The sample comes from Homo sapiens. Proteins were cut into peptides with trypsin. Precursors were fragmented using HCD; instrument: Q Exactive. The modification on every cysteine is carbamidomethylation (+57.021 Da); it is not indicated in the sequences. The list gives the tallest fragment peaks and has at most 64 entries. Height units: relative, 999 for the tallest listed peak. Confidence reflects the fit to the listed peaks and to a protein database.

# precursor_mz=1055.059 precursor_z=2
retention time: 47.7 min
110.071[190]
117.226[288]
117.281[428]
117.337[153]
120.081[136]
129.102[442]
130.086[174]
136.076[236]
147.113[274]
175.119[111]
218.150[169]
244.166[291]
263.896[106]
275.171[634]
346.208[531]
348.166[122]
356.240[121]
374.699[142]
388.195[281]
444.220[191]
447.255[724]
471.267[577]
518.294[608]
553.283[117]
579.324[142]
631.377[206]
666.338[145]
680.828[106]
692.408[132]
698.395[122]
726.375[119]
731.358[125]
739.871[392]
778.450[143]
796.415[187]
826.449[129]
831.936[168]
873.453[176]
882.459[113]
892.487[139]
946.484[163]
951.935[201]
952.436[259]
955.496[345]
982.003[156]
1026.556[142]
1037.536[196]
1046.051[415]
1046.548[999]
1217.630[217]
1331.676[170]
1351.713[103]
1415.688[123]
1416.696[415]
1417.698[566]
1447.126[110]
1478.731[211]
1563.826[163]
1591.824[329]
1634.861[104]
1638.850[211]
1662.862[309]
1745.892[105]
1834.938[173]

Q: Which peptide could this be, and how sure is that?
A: RAKDINQEVYNFLATAGAK (firm)

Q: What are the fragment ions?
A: 120.081 imm(F); 129.102 y1-H2O; 130.086 y1-NH3; 136.076 imm(Y); 147.113 y1; 218.150 y2; 275.171 y3; 346.208 y4; 356.240 b3; 447.255 y5; 471.267 b4; 518.294 y6; 631.377 y7; 666.338 b11^2; 698.395 b6; 731.358 b12-NH3^2; 739.871 b12^2; 778.450 y8; 796.415 b13^2; 826.449 b7; 831.936 b14^2; 873.453 b15-H2O^2; 882.459 b15^2; 892.487 y9; 946.484 b17^2; 955.496 b8; 982.003 b18^2; 1037.536 b9-NH3; 1046.051 prec-H2O^2; 1046.548 prec-NH3^2; 1217.630 b10; 1331.676 b11; 1478.731 b12; 1563.826 a13; 1591.824 b13; 1634.861 a14; 1638.850 y15; 1662.862 b14; 1745.892 b15-H2O; 1834.938 b16

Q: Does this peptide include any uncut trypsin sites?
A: 2; cleavage was missed after R1 and K3.

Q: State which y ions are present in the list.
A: y1, y2, y3, y4, y5, y6, y7, y8, y9 and y15.

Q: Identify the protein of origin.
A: Aconitate hydratase, mitochondrial (ACO2, Q99798), residues 142 to 160.